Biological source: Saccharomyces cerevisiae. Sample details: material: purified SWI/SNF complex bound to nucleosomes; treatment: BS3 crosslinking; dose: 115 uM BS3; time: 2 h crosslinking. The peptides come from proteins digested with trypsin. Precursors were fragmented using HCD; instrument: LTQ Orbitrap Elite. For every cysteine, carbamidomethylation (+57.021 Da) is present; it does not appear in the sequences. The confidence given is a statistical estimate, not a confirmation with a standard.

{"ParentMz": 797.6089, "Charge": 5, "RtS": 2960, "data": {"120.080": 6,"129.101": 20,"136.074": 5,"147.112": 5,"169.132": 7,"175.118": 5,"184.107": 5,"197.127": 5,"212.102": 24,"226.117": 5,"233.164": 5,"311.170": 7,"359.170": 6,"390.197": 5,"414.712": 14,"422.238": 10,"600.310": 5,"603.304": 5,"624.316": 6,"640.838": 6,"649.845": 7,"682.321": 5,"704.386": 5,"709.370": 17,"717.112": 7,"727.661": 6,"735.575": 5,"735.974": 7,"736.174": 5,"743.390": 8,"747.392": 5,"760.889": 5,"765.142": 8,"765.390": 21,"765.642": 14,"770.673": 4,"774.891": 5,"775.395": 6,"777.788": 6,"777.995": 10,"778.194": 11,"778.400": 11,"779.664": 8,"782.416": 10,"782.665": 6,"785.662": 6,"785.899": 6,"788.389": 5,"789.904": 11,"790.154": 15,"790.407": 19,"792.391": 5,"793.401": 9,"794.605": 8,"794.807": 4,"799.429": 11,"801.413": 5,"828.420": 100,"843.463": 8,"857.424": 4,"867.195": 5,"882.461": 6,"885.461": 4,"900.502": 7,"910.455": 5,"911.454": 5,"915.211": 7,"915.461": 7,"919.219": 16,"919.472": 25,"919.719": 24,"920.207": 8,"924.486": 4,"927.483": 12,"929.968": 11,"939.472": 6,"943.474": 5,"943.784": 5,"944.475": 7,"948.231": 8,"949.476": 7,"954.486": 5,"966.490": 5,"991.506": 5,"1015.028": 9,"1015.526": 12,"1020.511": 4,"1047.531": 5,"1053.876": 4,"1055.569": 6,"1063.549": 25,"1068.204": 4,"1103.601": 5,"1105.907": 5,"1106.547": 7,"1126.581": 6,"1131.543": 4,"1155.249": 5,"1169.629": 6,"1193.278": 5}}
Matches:
- VPNPNFLGNCNIKDFKPPYIYSHVNKVPQNVAGDK, probable, 90%
Mods: only the fixed ones | Elemental formula: C181H275N49O51S | Theoretical neutral mass: 3983.0152 Da | Explained intensity: 39% | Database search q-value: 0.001 | Protein match: SWI/SNF global transcription activator complex subunit SWP82 (SWP82, P43554) | Location: 548-582 | Organism: Saccharomyces cerevisiae | Order not fixed by the main ion series: V1-P2, P4-F6, G8-D14, F15-K16, Y19-V24, P28-Q29, N30-V31, A32-D34
Assignments: {"y1": 147.112, "y4": 390.197, "y6": 603.304, "y8": 828.420, "y8++": 414.712, "y9": 927.483, "y10": 1055.569, "y11": 1169.629, "y17++": 966.490, "y18++": 1015.028, "y19++": 1063.549, "y19+++": 709.370, "y28+++": 1068.204, "y29+++": 1105.907, "y32^5": 735.575, "b2": 197.127, "b3": 311.170, "b7": 782.416, "b14++": 792.391, "b16++": 929.968, "y1-H2O": 129.101, "y9-NH3": 910.455, "b7-NH3": 765.390, "a2": 169.132, "internal-PNF": 359.170, "imm F": 120.080, "imm Y": 136.074, "y9-NH3 isotope": 911.454, "y18++ isotope": 1015.526}